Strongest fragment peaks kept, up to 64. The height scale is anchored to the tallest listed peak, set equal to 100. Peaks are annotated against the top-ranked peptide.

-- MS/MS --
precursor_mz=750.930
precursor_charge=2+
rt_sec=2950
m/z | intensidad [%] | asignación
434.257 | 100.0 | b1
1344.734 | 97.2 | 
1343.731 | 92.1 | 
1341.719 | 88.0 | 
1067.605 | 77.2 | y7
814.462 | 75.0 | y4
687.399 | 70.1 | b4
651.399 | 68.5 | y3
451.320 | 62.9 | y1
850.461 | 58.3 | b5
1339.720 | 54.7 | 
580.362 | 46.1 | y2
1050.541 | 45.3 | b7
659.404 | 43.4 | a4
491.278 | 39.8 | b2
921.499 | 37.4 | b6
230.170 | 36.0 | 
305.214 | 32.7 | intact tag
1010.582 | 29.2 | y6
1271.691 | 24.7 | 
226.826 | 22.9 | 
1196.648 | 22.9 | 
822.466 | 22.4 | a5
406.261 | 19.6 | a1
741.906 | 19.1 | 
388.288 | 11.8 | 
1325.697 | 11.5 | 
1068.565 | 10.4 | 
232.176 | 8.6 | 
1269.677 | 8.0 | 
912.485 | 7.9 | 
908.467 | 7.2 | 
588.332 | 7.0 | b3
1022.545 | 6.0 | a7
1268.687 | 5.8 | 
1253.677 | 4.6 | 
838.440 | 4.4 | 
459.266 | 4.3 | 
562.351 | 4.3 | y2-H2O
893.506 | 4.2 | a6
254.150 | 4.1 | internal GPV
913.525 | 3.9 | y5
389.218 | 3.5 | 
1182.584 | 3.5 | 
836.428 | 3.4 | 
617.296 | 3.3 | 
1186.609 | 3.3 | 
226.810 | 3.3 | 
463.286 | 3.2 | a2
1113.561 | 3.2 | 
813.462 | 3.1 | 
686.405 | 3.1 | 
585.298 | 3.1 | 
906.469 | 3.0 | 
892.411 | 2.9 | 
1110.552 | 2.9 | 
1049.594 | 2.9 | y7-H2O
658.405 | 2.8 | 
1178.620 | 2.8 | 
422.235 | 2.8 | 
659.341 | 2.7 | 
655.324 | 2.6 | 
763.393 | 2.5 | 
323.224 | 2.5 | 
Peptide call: (+304.21)-EGPVYAEK(+304.21) (99%)
Mods: a TMTpro tag on the N-terminus and a TMTpro tag on K8 | Formula: C56[13C]14H111N11[15N]4O20 | Calculated monoisotopic mass: 1499.8481 Da | Matched intensity: 59% | Backbone bonds with an ion: 7 of 7 | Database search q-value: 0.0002 | Source protein: Phytoene dehydrogenase (Bd1724, Q6MMB2) | Residues: 392-399 | Taxon: Bdellovibrio bacteriovorus

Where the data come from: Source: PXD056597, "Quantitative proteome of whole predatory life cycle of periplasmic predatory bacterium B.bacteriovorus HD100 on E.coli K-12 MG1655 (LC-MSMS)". Source species: Bdellovibrio bacteriovorus HD100. Sample details: strain: HD100 and K-12 MG1655; material: cell pellet; genotype: wild type; medium: Ca/HEPES buffer. Digestion protease: trypsin. MS instrument: Orbitrap Fusion Lumos.